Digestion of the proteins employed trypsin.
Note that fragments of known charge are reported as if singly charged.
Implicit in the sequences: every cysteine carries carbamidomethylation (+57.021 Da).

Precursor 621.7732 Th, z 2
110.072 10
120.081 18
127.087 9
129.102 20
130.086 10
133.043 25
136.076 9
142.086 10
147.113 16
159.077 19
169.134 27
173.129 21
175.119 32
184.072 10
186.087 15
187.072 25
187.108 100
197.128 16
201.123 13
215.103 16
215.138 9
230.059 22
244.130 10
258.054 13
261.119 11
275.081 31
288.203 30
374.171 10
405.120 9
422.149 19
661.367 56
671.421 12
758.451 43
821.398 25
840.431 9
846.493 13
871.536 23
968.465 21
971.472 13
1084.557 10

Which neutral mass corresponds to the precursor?
1241.532 Da, from (m/z − 1.00728) × 2.

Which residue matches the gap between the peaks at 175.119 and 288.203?
The two peaks differ by 113.084; this matches leucine or isoleucine (L/I), residue mass 113.084.

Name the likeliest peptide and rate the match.
CNFCPFEIR
Confidence in the match: 99%

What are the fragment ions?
{"120.081": "F immonium", "133.043": "a1", "175.119": "y1", "258.054": "b2-NH3", "275.081": "b2", "288.203": "y2", "374.171": "int PFE", "405.120": "b3-NH3", "422.149": "b3", "661.367": "y5", "821.398": "y6", "968.465": "y7"}

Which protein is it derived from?
MOG interacting and ectopic P-granules protein 1 (LOC118267516, A0A9R0D267, Spodoptera frugiperda), residues 681 to 689 (shared; other genes: 1).

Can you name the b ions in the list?
b2 and b3.